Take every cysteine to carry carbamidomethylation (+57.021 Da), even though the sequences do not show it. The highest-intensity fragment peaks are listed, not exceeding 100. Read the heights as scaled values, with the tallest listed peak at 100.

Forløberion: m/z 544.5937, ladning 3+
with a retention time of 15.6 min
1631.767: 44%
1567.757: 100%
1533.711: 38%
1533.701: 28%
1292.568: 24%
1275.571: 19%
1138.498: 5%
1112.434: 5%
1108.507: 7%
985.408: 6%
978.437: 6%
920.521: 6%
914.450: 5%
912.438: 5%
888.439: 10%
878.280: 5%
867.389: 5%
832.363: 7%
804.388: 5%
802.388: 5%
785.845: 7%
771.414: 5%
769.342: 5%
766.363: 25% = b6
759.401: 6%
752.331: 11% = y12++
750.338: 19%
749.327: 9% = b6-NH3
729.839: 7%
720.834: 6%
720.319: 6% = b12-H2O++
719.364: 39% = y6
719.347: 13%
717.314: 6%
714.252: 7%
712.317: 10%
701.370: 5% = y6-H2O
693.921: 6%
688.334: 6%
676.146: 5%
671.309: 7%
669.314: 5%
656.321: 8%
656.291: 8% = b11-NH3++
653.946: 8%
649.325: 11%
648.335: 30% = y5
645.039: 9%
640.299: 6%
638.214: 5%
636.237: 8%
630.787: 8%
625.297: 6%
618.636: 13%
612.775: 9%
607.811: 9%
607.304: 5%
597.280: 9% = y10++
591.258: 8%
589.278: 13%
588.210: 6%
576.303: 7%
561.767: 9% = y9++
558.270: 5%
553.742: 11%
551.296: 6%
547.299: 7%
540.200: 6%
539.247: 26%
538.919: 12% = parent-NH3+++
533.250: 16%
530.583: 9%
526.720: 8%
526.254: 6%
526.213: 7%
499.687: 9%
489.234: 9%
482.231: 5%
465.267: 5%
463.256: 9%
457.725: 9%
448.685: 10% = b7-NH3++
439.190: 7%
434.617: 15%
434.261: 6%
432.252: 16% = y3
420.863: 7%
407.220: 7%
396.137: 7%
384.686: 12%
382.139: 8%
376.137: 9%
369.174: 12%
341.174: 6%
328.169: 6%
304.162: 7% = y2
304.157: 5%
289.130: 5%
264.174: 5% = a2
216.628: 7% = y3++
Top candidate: KYM[Oxidation]AQQM[Oxidation]ATDKER (0.99)
PTMs: oxidation on M3 and oxidation on M7
Mass error: +9.1 ppm
Explained intensity: 19%
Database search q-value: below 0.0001

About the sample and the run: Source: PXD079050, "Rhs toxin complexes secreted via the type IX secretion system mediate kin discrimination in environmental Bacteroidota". Sample organism: Chryseobacterium nematophagum. Recorded for this sample: material: culture supernatant (secreted proteins); genotype: wild type; time: overnight culture; extract: TCA precipitation. Digestion protease: trypsin. Instrument for these spectra: timsTOF HT.